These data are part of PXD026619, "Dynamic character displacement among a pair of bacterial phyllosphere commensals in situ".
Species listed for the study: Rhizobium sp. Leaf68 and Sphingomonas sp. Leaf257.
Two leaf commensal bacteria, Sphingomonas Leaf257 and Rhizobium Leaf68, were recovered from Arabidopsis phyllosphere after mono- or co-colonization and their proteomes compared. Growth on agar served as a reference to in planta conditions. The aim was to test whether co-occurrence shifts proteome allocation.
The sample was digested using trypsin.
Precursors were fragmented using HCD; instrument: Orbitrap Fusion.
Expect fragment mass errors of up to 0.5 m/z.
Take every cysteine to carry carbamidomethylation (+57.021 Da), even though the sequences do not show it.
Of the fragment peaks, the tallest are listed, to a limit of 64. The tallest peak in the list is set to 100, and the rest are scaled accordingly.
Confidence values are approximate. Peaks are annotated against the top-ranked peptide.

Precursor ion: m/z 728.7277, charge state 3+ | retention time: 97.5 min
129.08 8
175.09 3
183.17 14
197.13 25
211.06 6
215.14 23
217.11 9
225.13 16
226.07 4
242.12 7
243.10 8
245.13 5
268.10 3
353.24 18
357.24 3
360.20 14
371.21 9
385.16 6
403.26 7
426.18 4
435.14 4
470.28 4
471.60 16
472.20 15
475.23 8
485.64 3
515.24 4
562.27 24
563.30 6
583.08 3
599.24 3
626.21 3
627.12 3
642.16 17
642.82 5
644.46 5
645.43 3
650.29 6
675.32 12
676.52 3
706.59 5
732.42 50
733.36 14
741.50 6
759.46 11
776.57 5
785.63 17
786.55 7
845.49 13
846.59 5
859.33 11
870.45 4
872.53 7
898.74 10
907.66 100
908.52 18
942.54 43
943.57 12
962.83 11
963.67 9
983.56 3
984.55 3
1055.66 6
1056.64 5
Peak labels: {"175.09": "y1", "360.20": "y3", "475.23": "y4", "562.27": "y5", "675.32": "y6", "732.42": "y7", "845.49": "y8", "942.54": "y9", "1055.66": "y10", "706.59": "y13^2+", "785.63": "y15^2+", "859.33": "y16^2+", "907.66": "y17^2+", "243.10": "b2", "371.21": "b3", "898.74": "y17-H2O^2+", "225.13": "b2-H2O", "353.24": "b3-H2O", "215.14": "a2", "471.60": "y13^3+ or y9^2+", "563.30": "y5 M+1", "676.52": "y6 M+1", "733.36": "y7 M+1", "846.59": "y8 M+1", "943.57": "y9 M+1", "1056.64": "y10 M+1"}
Leading candidate: EIQPFGTLKDLPLGLSDNAR 99%
Mods: none | Molecular formula: C97H158N26O31 | Mass error: +1.2 ppm | Cleavages seen: 14 of 19 | Measured neutral mass: 2183.161 Da